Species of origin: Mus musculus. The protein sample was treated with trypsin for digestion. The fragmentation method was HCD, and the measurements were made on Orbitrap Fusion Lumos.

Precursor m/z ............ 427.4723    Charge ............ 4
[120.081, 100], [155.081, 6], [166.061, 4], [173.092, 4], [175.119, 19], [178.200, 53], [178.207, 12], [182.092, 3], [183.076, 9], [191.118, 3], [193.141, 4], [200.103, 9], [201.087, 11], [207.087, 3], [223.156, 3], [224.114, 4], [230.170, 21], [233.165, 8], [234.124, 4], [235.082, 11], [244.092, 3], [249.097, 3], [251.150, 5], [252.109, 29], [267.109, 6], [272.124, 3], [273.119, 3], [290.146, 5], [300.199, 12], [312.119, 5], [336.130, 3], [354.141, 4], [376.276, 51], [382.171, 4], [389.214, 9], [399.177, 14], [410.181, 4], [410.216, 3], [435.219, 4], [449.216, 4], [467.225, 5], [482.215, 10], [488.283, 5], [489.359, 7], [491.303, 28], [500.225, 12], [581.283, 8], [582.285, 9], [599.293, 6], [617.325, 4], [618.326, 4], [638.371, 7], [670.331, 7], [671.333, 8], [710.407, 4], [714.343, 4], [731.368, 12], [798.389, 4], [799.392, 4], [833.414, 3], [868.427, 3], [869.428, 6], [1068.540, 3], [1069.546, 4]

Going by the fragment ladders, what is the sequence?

The precursor appears at m/z 427.4723 with charge 4+; its neutral mass is 1705.860 Da.

Starting from water plus a proton (19.018), the y series reads from the C-terminus:
y1 376.276: +357.258 = K(+229.16)
y2 491.303: +115.027 = D
y3 638.371: +147.068 = F
Delta (MH+ - last y): 1068.50 = an unread stretch

b series, read from the N-terminus, beginning at a proton (1.007):
b2 252.109: +251.102 = a gap that may be H + N (this step gives no order)
b3 399.177: +147.068 = F
b4 500.225: +101.048 = T
b5 599.293: +99.068 = V
b6 670.331: +71.038 = A
b7 798.389: +128.058 = Q
b8 869.428: +71.039 = A

Between the cleavages of b 869.428 and y 638.371, by the precursor mass: 200.08 = a gap that may be A + E (this step gives no order)

What the steps support is [251.102 Da]FTVAQA[200.08 Da]FDK(tmt); they leave the rest open.

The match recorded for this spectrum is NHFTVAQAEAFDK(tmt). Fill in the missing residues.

251.102: NH, 251.102 by calculation
200.08: EA, 200.080 by calculation
The whole peptide comes to 1705.863 Da, against 1705.860 measured.

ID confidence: 0.99
Fragment assignments:
imm. F	120.081
int(AE-CO)	173.092
int(AE-H2O)	183.076
int(AQ)	200.103
int(AE)	201.087
a2	224.114
tag ion	230.170
b2-NH3	235.082
b2	252.109
int(AEA)	272.124
y1	376.276
b3	399.177
b8++	435.219
b4-H2O	482.215
y2	491.303
b4	500.225
b5-H2O	581.283
b5	599.293
y3	638.371
b6	670.331
b7	798.389
b8	869.428